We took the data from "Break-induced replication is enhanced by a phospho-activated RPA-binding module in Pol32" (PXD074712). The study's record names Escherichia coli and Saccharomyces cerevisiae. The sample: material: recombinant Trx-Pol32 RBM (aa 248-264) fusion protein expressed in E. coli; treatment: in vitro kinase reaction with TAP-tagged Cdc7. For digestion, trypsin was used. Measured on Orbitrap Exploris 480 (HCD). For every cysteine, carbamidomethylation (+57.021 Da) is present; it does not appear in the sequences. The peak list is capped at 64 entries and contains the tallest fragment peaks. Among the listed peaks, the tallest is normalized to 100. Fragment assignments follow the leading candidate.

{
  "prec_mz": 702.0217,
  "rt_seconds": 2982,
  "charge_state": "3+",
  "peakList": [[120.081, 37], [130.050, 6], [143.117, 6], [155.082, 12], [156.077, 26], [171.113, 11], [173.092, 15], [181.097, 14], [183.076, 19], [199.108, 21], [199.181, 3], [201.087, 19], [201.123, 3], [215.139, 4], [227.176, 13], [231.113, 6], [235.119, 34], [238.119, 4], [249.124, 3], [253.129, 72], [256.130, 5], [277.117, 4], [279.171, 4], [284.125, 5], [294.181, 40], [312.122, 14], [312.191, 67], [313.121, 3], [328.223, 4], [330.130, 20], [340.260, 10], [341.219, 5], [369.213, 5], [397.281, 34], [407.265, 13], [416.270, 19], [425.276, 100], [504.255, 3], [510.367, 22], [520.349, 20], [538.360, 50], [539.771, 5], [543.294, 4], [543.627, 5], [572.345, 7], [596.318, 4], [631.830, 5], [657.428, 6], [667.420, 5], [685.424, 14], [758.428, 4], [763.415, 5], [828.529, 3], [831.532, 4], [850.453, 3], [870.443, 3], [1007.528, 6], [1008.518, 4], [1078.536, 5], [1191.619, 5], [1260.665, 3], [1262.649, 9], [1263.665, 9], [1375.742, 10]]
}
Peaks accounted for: imm F 120.08, y1 156.08, a2 173.09, b2-H2O 183.08, b2 201.09, y2-H2O 235.12, int PTG-H2O 238.12, y2 253.13, int PTG 256.13, b3-H2O 312.12, b3 330.13, int PTGI 369.21, y7 758.43
Top hit: EAEFPTGIMLEQHAIAIPH (prob. 60%)
Neutral mass: 2103.043 Da